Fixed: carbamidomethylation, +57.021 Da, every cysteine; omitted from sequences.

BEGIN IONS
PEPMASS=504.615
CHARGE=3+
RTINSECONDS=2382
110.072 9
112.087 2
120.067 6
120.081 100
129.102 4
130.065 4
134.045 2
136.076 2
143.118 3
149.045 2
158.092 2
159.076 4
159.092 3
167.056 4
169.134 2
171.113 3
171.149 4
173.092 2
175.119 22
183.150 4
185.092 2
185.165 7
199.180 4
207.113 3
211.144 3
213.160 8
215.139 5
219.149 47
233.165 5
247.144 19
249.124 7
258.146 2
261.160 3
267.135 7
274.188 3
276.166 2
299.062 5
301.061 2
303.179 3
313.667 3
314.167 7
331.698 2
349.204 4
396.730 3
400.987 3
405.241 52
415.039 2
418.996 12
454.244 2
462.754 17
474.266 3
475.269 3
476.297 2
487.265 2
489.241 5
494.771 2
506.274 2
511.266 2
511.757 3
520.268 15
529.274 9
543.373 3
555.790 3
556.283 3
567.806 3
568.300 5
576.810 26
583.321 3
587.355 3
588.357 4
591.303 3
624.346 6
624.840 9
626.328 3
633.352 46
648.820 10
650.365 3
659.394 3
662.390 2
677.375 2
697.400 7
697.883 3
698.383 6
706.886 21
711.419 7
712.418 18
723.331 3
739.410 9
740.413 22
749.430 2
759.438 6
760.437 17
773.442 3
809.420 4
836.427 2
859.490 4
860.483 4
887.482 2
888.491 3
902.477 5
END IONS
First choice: VFLLDDHEIVRR
P(correct): 99%
Modifications: none
Chemical formula: C68H110N20O19
Calculated monoisotopic mass: 1510.8256 Da
Matched intensity: 58%
Backbone bonds with an ion: 8 of 11
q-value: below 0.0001
Organism: Frankia alni
Measured neutral mass: 1510.823 Da
Assigned peaks:
- 110.072: imm(H)
- 112.087: imm(R-NH3)
- 120.081: imm(F)
- 158.092: y1-NH3+
- 175.119: y1+
- 185.165: internal IV-CO
- 213.160: internal IV
- 219.149: a2+
- 233.165: internal FL-CO
- 247.144: b2+
- 261.160: internal FL
- 396.730: y6-NH3++
- 405.241: y6++
- 454.244: y7-NH3++
- 462.754: y7++
- 511.266: y8-H2O++
- 511.757: y8-NH3++
- 520.268: y8++
- 543.373: y4+
- 567.806: y9-H2O++
- 568.300: y9-NH3++
- 576.810: y9++
- 624.346: y10-H2O++
- 624.840: y10-NH3++
- 633.352: y10++
- 697.883: y11-H2O++
- 706.886: y11++

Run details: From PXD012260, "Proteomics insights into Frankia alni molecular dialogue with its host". Species: Frankia alni ACN14a. Conditions of this sample: strain: ACN14a. Digested with trypsin. Instrument of acquisition: Q Exactive.